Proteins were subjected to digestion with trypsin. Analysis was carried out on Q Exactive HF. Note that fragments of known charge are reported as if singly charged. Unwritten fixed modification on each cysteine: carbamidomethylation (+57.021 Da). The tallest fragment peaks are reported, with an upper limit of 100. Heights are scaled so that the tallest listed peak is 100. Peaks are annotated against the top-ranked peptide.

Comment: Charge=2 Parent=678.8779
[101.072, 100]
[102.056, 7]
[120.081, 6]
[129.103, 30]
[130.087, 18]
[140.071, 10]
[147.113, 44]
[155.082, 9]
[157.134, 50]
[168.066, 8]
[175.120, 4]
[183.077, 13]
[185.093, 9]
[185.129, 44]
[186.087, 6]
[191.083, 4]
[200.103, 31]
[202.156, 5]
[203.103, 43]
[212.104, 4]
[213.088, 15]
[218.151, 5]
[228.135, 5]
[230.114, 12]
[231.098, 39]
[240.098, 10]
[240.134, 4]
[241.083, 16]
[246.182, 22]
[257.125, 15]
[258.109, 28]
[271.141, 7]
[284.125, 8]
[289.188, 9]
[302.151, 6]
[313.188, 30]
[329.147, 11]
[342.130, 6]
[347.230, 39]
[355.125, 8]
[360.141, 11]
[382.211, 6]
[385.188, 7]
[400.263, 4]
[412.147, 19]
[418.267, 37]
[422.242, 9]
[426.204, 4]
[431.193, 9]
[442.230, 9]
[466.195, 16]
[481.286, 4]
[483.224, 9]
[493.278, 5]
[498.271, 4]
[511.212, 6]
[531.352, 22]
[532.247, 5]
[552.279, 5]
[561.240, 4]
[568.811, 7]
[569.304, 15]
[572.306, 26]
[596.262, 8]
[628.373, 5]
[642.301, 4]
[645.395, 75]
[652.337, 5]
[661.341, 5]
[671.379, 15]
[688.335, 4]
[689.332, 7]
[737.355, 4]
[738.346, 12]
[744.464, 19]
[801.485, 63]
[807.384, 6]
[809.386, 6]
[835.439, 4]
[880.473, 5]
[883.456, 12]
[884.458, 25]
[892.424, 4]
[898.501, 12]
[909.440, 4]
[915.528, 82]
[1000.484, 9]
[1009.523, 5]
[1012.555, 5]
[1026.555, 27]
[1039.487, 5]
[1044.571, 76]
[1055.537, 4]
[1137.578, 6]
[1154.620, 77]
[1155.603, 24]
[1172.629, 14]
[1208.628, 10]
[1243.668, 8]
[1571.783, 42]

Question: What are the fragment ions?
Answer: {"y1": 147.113, "y2": 246.182, "y3": 347.230, "y4": 418.267, "y5": 531.352, "y6": 645.395, "y7": 744.464, "y8": 801.485, "y9": 915.528, "y10": 1044.571, "y11": 1172.629, "y12": 1243.668, "b2": 185.129, "b3": 313.188, "b4": 442.230, "y1-H2O": 129.103, "y1-NH3": 130.087, "y6-NH3": 628.373, "y9-NH3": 898.501, "y10-H2O": 1026.555, "y11-H2O": 1154.620, "y11-NH3": 1155.603, "b8-NH3": 809.386, "a2": 157.134, "int. AQ": 200.103, "int. NL": 228.135, "int. QE-CO": 230.114, "int. QE-H2O": 240.098, "int. QE": 258.109, "int. NGV": 271.141, "int. AQE": 329.147, "immonium Q": 101.072, "immonium E": 102.056}

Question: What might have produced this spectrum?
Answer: LAQENGVNLATVK
Reliability: almost certain, 99%
Other possibilities: n/a

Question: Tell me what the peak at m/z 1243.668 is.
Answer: Peak at m/z 1243.668, assigned y12: the last 12 residues (AQENGVNLATVK), charge 1+.

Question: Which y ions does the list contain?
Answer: y1, y2, y3, y4, y5, y6, y7, y8, y9, y10, y11 and y12.

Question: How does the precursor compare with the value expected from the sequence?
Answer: The m/z calculates to 678.8777, so the error is +0.3 ppm.

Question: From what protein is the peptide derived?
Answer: Dihydrolipoamide acetyltransferase component of pyruvate dehydrogenase complex (dlaT, A0ABY3Z7Y8), residues 312 to 324.